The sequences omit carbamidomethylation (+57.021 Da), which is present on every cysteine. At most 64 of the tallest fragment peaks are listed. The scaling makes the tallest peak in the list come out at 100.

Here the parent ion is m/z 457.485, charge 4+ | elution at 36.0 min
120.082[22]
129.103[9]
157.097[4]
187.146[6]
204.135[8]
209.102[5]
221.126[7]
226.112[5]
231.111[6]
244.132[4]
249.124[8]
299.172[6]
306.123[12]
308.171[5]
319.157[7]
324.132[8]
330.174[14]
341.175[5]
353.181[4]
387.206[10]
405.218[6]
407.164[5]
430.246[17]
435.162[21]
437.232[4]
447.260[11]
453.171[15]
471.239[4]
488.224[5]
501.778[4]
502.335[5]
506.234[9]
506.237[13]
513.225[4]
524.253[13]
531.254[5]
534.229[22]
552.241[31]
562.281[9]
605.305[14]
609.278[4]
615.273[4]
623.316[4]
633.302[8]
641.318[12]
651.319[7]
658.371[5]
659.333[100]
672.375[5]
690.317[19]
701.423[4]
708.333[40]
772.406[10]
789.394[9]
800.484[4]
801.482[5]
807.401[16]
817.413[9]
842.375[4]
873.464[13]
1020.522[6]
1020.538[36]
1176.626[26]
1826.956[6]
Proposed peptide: EGHEVVGVFTIPDKDGK - firm, 99%
Mods: none
Chemical formula: C81H127N21O27
Intensity explained: 71%
Bond coverage: 13 of 16
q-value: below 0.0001
Observed mass: 1825.911 Da
Peaks accounted for: immonium F 120.08, y1-18 129.10, int VG 157.10, y2 204.14, int FT-28 221.13, int FT-18 231.11, int FT 249.12, b3-18 306.12, y3 319.16, b3 324.13, y6^2+ 330.17, b4-18 435.16, y8^2+ 437.23, y4 447.26, b4 453.17, b5-18 534.23, b5 552.24, y5 562.28, a6 623.32, b6-18 633.30, y6-18 641.32, b6 651.32, y6 659.33, b7-18 690.32, b7 708.33, y7 772.41, b8-18 789.39, b8 807.40, y8 873.46, y9 1020.54, y11 1176.63

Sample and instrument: Protease: trypsin.